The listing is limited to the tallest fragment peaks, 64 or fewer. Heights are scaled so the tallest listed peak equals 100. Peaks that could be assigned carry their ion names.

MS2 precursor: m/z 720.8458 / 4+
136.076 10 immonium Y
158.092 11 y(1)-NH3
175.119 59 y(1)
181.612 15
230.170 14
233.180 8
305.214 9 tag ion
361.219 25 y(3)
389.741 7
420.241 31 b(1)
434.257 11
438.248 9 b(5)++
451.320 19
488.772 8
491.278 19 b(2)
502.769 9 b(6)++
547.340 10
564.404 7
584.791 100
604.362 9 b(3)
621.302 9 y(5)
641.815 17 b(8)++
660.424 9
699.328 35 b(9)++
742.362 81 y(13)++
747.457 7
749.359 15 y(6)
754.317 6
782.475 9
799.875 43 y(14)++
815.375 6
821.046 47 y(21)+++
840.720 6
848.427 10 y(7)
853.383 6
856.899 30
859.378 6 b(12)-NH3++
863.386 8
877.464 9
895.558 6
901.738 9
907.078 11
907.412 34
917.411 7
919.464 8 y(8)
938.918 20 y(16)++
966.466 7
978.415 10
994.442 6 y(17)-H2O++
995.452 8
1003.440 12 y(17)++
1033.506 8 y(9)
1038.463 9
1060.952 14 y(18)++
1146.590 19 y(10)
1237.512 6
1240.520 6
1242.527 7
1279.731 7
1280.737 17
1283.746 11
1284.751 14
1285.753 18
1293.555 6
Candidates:
- [TMTpro]-DALRDEYDDLSDLNAVQMESVR and a sodium ion in place of a proton (+21.982 Da), position not fixed by the fragments 90%
Organism: Homo sapiens

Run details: The analysed material came from Homo sapiens. Sample details: material: Merkel cell carcinoma cells. Digestion was done with trypsin. Instrument: Orbitrap Eclipse, HCD.